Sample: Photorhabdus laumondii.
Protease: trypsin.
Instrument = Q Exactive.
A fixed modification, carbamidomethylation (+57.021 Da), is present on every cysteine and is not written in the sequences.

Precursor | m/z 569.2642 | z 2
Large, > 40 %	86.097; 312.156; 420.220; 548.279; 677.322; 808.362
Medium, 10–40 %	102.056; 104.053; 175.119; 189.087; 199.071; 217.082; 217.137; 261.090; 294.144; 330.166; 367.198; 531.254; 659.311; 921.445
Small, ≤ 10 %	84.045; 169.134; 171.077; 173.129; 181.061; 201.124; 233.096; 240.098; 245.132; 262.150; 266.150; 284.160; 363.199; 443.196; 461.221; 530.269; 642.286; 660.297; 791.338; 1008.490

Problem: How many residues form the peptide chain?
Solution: Length: 10 residues.

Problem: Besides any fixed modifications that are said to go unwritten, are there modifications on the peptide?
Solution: The answer is no.

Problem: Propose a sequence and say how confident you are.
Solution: ESLMEQGTSR
Confidence: 0.99

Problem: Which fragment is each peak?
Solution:
84.045 E-H2O immonium
86.097 L/I immonium
102.056 a1
104.053 M immonium
173.129 internal-SL-CO
175.119 y1
189.087 a2
199.071 b2-H2O
201.124 internal-SL
217.082 b2
217.137 internal-LM-CO
233.096 internal-ME-CO
245.132 internal-LM
261.090 internal-ME
262.150 y2
312.156 b3-H2O
330.166 b3
363.199 y3
420.220 y4
443.196 b4-H2O
530.269 y5-H2O
531.254 y5-NH3
548.279 y5
659.311 y6-H2O
660.297 y6-NH3
677.322 y6
791.338 y7-NH3
808.362 y7
921.445 y8

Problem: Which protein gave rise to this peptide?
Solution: Succinate dehydrogenase flavoprotein subunit (sdhA, A0A6L9JG92), residues 421 to 430.

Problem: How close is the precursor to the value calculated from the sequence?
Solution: Theory gives m/z 569.2639; the error is then +0.6 ppm.

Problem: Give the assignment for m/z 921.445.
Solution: The peak at m/z 921.445 is the ion y8, which here means the last 8 residues (LMEQGTSR), charge 1+.